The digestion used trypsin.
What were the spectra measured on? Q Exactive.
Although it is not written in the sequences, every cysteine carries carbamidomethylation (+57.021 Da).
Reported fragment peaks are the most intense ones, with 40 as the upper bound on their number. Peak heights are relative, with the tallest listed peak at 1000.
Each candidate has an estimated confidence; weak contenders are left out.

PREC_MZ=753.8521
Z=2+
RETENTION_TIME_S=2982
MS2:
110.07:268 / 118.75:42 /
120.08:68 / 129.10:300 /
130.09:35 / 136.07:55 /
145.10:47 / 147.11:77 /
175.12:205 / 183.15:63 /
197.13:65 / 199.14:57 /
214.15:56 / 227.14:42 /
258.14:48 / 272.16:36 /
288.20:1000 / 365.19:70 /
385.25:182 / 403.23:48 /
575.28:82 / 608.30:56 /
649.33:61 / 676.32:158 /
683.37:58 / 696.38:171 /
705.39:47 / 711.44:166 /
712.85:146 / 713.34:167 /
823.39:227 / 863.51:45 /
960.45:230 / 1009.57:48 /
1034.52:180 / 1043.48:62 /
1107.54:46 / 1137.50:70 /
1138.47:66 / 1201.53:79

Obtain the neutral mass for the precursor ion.
With 1.00728 as the proton mass, (m/z − 1.00728) × 2 = 1505.690 Da.

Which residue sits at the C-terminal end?
Arginine (R)

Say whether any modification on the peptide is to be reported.
Yes. The peptide carries the following: oxidation on M5.

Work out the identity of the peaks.
y1 175.12
y2 288.20
y3 403.23
y5 575.28
y6 676.32
y7 823.39
y8 960.45
a2 214.15
int LAS 272.16
imm(H) 110.07
imm(F) 120.08

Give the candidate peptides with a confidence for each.
1. QLASM(+15.99)HFTGDDIR, 99%

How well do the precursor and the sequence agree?
We calculate m/z 753.8539, so the error is -2.4 ppm.

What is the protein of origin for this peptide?
SRCR domain-containing protein (MEDL_61349, A0A8S3UZ69), residues 886 to 898; it is shared, with other genes numbering 1.

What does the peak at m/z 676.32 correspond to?
m/z 676.32 corresponds to y6, i.e. the last 6 residues (TGDDIR), charge 1+.